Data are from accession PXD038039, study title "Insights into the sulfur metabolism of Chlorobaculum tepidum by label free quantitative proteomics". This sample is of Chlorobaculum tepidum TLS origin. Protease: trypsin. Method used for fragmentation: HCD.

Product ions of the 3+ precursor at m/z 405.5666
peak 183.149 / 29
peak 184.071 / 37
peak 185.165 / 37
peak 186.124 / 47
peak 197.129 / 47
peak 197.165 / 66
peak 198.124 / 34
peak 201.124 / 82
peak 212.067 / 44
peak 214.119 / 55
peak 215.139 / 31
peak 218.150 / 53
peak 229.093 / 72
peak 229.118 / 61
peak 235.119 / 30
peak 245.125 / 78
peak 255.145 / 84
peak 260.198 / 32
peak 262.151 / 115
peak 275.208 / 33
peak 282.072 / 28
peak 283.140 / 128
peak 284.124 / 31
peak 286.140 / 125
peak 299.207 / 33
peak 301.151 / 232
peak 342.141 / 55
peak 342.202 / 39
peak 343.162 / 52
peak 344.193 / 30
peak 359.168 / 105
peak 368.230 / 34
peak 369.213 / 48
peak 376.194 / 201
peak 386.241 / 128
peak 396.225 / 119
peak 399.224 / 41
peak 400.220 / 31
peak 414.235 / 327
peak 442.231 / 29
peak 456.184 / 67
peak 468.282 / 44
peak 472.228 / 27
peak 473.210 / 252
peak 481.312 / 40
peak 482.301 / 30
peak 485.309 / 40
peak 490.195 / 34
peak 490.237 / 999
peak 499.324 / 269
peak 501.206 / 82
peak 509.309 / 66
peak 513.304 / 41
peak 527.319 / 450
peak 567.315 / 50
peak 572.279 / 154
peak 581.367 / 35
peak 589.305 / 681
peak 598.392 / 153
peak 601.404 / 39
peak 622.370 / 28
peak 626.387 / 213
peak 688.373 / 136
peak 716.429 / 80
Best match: KGDLLVVNNSR, confident, 99%
Chemical formula: C51H91N17O17 | Calculated mass: 1213.6779 Da | Backbone bonds with an ion: 8 of 10 | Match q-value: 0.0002 | From protein: S-adenosylmethionine:tRNA ribosyltransferase-isomerase (queA-2, Q8KCU4) | Residues: 52-62 | Species: Chlorobaculum tepidum
Peak labels:
y4 490.237
y5 589.305
b5 527.319
b4 414.235
a5 499.324
y4-NH3 473.210
b3 301.151
b6 626.387
y3 376.194
y5-NH3 572.279
a6 598.392
y6 688.373
a4 386.241
b3-H2O 283.140
int GDL 286.140
b4-H2O 396.225
y2 262.151
y3-NH3 359.168
int DL-CO 201.124
y2-NH3 245.125
int NN 229.093
b5-H2O 509.309
int DL 229.118
int VN 214.119
b2 186.124
int GDLL 399.224
int DLL 342.202
b3-NH3 284.124
y4-H2O 472.228